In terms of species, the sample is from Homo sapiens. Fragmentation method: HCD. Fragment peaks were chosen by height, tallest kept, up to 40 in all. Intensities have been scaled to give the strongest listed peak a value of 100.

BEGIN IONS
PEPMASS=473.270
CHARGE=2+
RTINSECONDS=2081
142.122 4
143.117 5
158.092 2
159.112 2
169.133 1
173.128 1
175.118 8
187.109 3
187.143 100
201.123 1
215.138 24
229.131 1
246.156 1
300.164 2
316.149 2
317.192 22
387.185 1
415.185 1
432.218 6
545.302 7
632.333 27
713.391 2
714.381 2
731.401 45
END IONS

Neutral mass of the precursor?
944.525 Da, calculated as (m/z − 1.00728) × 2.

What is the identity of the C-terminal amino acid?
R, that is, arginine.

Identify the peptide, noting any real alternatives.
  TIVSLDAAR 99%

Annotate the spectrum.
y_1-NH3+: 158.092
internal SL-CO: 173.128
y_1+: 175.118
a_2+: 187.143
internal SL: 201.123
b_2+: 215.138
y_2-NH3+: 229.131
y_2+: 246.156
y_3-NH3+: 300.164
internal SLD: 316.149
y_3+: 317.192
internal SLDA: 387.185
y_4+: 432.218
y_5+: 545.302
y_6+: 632.333
y_7-H2O+: 713.391
y_7-NH3+: 714.381
y_7+: 731.401

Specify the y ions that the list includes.
y1, y2, y3, y4, y5, y6 and y7.

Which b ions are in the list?
b2.

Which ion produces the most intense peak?
m/z 187.143 is identified as a_2+, representing the first 2 residues (TI), charge 1+, minus CO.